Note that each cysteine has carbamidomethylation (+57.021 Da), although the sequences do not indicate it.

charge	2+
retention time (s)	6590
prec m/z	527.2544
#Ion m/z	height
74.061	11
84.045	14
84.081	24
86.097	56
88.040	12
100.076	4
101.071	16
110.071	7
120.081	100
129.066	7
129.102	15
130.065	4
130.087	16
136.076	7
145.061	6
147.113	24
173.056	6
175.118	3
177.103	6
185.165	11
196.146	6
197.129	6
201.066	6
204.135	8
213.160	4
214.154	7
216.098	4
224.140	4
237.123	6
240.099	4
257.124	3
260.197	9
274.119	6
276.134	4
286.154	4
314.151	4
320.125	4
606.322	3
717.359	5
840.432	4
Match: DGFQQW[Dioxidation]LK, 0.85
Modifications: dioxidation on W6 | Elemental formula: C48H68N12O15 | Theoretical neutral mass: 1052.4927 Da | Bonds covered: 5 of 7 | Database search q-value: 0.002 | Protein's organism: Taeniopygia guttata | Stretches of unproven order: D1-G2, Q5-W6
Matched peaks:
84.045  imm. Q-NH3
84.081  imm. K-NH3
86.097  imm. L/I
88.040  a1
101.071  imm. Q
120.081  imm. F
129.102  y1-H2O
130.087  y1-NH3
145.061  a2
147.113  y1
173.056  b2
257.124  int. QQ
260.197  y2
276.134  int. FQ
320.125  b3
606.322  y4
717.359  y5-NH3

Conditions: The sample is from Taeniopygia guttata. Proteins were proteolysed with trypsin. Acquisition: HCD on Q Exactive.